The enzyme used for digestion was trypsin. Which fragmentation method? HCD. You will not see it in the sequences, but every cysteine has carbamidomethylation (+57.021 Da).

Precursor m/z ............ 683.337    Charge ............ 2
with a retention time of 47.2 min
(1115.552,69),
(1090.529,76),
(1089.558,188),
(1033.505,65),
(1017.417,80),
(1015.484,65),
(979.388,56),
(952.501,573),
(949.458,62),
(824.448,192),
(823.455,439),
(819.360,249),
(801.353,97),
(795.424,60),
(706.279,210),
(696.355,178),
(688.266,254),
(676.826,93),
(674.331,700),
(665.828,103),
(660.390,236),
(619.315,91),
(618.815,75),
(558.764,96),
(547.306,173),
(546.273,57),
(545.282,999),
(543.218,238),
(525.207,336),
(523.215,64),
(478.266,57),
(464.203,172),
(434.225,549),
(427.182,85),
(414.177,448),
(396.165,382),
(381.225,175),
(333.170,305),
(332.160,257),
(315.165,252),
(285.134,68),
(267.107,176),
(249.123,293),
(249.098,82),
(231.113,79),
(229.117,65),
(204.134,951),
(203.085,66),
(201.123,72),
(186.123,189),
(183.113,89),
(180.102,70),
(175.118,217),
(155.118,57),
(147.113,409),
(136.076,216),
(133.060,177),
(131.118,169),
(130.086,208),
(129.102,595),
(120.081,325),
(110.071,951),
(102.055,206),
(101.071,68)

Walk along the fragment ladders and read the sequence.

The precursor, m/z 683.337 with charge state 2+, has neutral mass 1364.659 Da.

y ions, from the C-terminus, starting at water plus a proton (19.018):
y1 147.113: +128.095 = K
y2 204.134: +57.021 = G
y4 434.225: +230.091 = a gap that may be E + T, or M + V (this step gives no order)
y5 547.306: +113.081 = L/I
y6 660.390: +113.084 = L/I
y7 823.455: +163.065 = Y
y8 952.501: +129.046 = E
y9 1089.558: +137.057 = H
MH+ minus the last y ion: 276.11 = a gap that may be E + F (this step gives no order)

b ladder as read from the N-terminus, with a proton (1.007) as the base:
b? 414.177: +413.170 = residues not identified by this step
b? 543.218: +129.041 = E
b? 706.279: +163.061 = Y
b? 819.360: +113.081 = L/I
b? 1033.505: +214.145 = a gap that may be L/I + T (this step gives no order)
The whole peptide (MH+ - H2O) lies 314.15 above the last b ion, matching a gap that may be Q + W (this step gives no order)

The complement of y 434.225 lies 101.06 from b 1033.505: T
The complement of y 204.134 lies 129.03 from b 1033.505: E

These singly charged ions give only part of the sequence: [276.11]HEYLLTEGK. L = Leu or Ile.

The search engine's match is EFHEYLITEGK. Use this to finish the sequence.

EF weighs 276.111, for the gap of 276.11.
Its calculated mass is 1364.661 Da, and the precursor gives 1364.659.

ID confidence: 99%
Interpreted peaks: a1 (102.055) | immonium H (110.071) | immonium F (120.081) | y1-H2O (129.102) | y1-NH3 (130.086) | immonium Y (136.076) | y1 (147.113) | y2-H2O (186.123) | y2 (204.134) | internal HE-H2O (249.098) | a2 (249.123) | internal HE (267.107) | internal FH (285.134) | y3-H2O (315.165) | b3-H2O (396.165) | b3 (414.177) | y4 (434.225) | b4-H2O (525.207) | b4 (543.218) | y9++ (545.282) | y5 (547.306) | y10++ (618.815) | y10++ isotope (619.315) | y6 (660.390) | precursor-H2O++ (674.331) | b5-H2O (688.266) | b5 (706.279) | b6-H2O (801.353) | b6 (819.360) | y7 (823.455) | y8 (952.501) | b8-H2O (1015.484) | b8 (1033.505) | y9 (1089.558)